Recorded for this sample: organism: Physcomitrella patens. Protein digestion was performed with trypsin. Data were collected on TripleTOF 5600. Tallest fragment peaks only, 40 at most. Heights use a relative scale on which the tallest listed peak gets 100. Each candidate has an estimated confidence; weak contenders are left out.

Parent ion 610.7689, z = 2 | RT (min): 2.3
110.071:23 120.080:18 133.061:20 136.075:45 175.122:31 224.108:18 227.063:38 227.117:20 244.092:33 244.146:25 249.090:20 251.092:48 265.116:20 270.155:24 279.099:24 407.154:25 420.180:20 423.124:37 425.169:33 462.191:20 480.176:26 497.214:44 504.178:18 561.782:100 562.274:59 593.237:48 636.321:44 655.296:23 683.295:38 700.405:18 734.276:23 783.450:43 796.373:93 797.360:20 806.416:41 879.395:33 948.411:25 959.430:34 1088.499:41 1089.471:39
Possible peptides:
1. SANHSWIYEN (99%)
Modifications: none; Chemical formula: C54H73N15O18; Precursor mass error: -2.1 ppm; Matched intensity: 37%; Order not fixed by the main ion series: S1-N3, H4-S5
Peak identities: H immonium = 110.07, y1 = 133.06, Y immonium = 136.08, y2-H2O = 244.09, y3-H2O = 407.15, y3 = 425.17, b5-NH3 = 480.18, b5 = 497.21, a6 = 655.30, b6 = 683.30, b7 = 796.37, y7 = 948.41, b8 = 959.43, b9 = 1088.50